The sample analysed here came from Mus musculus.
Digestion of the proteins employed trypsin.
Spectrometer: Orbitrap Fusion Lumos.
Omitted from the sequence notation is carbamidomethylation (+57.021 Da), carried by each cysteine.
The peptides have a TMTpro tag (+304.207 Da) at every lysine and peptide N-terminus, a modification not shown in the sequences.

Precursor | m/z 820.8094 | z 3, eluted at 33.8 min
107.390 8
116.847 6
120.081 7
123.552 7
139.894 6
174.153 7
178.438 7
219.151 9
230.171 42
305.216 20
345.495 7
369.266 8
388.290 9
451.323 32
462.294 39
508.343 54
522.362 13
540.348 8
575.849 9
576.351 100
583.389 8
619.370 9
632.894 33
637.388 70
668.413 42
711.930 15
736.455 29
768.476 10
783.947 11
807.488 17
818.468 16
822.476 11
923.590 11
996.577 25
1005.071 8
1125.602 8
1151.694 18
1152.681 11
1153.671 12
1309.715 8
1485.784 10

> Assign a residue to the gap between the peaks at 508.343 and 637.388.
Measured gap 129.045 versus residue mass 129.043: a match to glutamate (E).

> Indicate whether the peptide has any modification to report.
No modification to report.

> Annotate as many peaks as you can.
y(1) at 451.323; y(2) at 508.343; y(3) at 637.388; y(4) at 736.455; y(5) at 807.488; y(9) at 1125.602; y(11) at 1309.715; b(1)++ at 369.266; b(3) at 923.590; b(3)++ at 462.294; b(5) at 1151.694; b(5)++ at 576.351; b(6)++ at 632.894; b(7)++ at 668.413; b(8)++ at 711.930; b(10)++ at 783.947; y(3)-H2O at 619.370; b(11)-H2O++ at 818.468; whole tag at 305.216

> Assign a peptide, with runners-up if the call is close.
KADIDLASGSSAVEGK 0.99

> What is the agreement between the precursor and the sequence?
Expected m/z 820.8090; deviation +0.4 ppm.

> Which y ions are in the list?
y1, y2, y3, y4, y5, y9 and y11.

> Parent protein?
OTU domain-containing protein 4 (Otud4, B2RRE7), residues 939 to 954.